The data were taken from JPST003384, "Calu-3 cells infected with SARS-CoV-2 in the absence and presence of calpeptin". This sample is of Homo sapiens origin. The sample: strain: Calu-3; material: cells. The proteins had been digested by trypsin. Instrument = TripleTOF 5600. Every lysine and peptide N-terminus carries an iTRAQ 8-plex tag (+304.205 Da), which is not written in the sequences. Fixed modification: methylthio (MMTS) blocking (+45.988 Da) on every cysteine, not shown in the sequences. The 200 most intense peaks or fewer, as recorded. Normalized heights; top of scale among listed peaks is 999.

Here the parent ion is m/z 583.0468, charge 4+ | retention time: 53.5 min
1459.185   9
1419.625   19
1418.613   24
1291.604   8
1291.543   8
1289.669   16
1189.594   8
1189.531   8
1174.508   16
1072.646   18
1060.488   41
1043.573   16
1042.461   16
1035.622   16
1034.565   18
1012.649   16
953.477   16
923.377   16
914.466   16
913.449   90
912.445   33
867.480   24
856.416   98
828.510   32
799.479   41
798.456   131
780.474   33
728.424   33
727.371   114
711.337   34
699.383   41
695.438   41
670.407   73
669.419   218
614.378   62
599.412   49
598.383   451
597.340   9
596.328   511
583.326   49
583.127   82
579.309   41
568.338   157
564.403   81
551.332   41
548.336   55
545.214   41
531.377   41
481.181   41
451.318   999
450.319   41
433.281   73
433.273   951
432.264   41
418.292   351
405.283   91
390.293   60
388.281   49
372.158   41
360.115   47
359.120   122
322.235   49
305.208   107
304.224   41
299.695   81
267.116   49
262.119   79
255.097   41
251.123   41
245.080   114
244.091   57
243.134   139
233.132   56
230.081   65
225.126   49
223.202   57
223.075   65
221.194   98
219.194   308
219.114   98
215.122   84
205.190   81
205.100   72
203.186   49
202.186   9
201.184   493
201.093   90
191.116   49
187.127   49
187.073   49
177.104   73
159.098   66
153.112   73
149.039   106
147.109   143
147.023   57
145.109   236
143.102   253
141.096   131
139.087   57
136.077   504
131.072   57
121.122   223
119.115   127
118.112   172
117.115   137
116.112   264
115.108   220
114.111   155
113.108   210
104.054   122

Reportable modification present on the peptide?
No, none to report.

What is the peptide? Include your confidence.
QYMEGFNDELEAFK
Confidence: very strong

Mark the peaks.
104.054 immonium M
113.108 reporter
114.111 reporter
115.108 reporter
116.112 reporter
117.115 reporter
118.112 reporter
119.115 reporter
121.122 reporter
136.077 immonium Y
191.116 int(AF-CO)
219.114 int(AF)
243.134 int(EL)
262.119 int(FN)
299.695 y2^2
359.120 int(NDE)
405.283 a1
433.273 b1
451.318 y1
568.338 a2
579.309 b2-NH3
596.328 b2
598.383 y2
669.419 y3
699.383 a3
727.371 b3
798.456 y4
856.416 b4
913.449 b5
1060.488 b6
1418.613 b9
1419.625 b9 iso1

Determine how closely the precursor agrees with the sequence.
The expected m/z is 583.0462, making the error +1.0 ppm.